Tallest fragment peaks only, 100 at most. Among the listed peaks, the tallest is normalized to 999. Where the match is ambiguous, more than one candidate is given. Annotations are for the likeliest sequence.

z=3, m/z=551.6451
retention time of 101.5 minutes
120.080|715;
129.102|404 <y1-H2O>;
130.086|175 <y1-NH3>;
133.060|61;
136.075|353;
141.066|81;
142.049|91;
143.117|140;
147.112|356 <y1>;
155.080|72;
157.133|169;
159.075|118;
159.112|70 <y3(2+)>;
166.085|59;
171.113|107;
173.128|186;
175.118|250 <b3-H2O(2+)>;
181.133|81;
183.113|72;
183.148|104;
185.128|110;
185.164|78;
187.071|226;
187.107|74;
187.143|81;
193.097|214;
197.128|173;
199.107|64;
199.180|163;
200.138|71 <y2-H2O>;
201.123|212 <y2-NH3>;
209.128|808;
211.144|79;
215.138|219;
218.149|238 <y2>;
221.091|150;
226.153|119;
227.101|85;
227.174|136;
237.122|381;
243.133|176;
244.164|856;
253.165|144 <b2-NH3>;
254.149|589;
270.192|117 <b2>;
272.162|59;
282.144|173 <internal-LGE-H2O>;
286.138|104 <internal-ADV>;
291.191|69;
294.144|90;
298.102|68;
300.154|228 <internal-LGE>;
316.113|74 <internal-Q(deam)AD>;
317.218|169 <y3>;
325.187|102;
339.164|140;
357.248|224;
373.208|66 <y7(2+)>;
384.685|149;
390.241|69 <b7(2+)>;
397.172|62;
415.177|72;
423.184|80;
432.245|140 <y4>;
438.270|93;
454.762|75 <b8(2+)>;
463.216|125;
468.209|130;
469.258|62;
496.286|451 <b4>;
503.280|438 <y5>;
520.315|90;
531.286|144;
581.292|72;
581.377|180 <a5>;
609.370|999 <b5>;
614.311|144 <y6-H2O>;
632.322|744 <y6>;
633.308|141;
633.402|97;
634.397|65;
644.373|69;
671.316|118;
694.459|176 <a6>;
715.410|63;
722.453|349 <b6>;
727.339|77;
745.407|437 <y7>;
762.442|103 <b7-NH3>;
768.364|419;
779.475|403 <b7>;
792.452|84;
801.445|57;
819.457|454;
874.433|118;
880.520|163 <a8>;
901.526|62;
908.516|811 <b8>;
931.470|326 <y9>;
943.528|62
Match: LRPELLGEIQ(deam)ADVAK - secure, 99%
Mods: deamidation on Q10
Formula: C73H125N19O24
Calculated mass: 1651.9145 Da
Intensity explained: 45%
Cleavages seen: 12 of 14
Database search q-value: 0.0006

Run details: Digested with trypsin. The mass spectrometer used was Q Exactive Plus, with HCD as the fragmentation method.